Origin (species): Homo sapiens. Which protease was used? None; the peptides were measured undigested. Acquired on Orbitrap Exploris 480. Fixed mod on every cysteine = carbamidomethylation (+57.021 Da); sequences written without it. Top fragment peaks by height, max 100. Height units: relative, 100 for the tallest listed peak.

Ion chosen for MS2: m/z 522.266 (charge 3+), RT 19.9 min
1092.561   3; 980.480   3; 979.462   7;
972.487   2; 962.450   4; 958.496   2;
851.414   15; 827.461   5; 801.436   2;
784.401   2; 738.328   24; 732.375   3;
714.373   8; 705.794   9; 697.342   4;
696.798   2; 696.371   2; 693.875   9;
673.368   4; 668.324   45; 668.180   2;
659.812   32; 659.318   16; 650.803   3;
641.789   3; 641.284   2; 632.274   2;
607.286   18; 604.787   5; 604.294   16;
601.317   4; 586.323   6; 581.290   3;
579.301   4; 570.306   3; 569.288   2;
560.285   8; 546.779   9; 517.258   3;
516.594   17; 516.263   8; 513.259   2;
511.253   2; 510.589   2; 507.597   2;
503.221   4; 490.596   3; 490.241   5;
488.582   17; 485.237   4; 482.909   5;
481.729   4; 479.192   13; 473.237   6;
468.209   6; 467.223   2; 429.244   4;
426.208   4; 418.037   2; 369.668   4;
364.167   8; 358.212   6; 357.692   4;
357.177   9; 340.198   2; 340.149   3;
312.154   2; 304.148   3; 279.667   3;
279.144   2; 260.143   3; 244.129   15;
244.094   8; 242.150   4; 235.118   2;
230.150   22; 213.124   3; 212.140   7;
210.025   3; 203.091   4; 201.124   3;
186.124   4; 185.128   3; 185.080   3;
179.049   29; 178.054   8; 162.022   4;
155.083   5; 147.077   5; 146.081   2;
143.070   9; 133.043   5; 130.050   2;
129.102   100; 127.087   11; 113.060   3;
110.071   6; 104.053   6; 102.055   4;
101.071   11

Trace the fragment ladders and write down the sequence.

A precursor at m/z 522.266 with charge 3+ means a neutral mass of 1563.776 Da.

The y series is read from the C-terminus and starts from water plus a proton (19.018):
y1 179.049: +160.031 = C(+57.02)
y3 364.167: +185.118 = maybe G + K; order not shown
y4 479.192: +115.025 = D
y5 607.286: +128.094 = K
y6 738.328: +131.042 = M
y7 851.414: +113.086 = L/I
y8 979.462: +128.048 = Q
y9 1092.561: +113.099 = L/I
Subtracting the last y ion from MH+: 472.22 = an unresolved gap

b ladder, starting at 1.007 for a proton, read from the N-terminus:
b2 230.150: +229.143 = maybe K + T; order not shown
b3 358.212: +128.062 = Q
b4 473.237: +115.025 = D
b5 586.323: +113.086 = L/I
b6 714.373: +128.050 = Q
b7 827.461: +113.088 = L/I
b8 958.496: +131.035 = M

Sequence with mass gaps: {229.143}QDLQLMKD{185.118}C. L stands for leucine or isoleucine, which have the same mass.

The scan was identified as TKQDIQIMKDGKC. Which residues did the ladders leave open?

Gap 229.143 -> TK (229.143)
Gap 185.118 -> GK (185.116)
Peptide mass: 1563.775 Da (calculated).

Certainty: confident, 99%
Interpreted peaks: imm(Q) 101.071; imm(M) 104.053; imm(C(cam)) 133.043; y1 179.049; internal-GK 186.124; b2-H2O 212.140; b2-NH3 213.124; b2 230.150; internal-IQ 242.150; internal-QD 244.094; internal-KD 244.129; internal-MK 260.143; y5^2+ 304.148; b3-H2O 340.198; internal-QDI 357.177; b6^2+ 357.692; b3 358.212; y3 364.167; y6^2+ 369.668; y7^2+ 426.208; internal-KDGK 429.244; b4 473.237; y4 479.192; y8-NH3^2+ 481.729; internal-QDIQ 485.237; y12^3+ 488.582; y8^2+ 490.241; precursor-H2O^3+ 516.263; precursor-NH3^3+ 516.594; y9^2+ 546.779; b5-NH3 569.288; b5 586.323; b10^2+ 601.317; y10^2+ 604.294; y5 607.286; y11-H2O^2+ 659.318; y11-NH3^2+ 659.812; y11^2+ 668.324; b12^2+ 693.875; b6-H2O 696.371; b6-NH3 697.342; b6 714.373; y12^2+ 732.375; y6 738.328; b7 827.461; y7 851.414; b8 958.496; y8-NH3 962.450; y8 979.462; y9 1092.561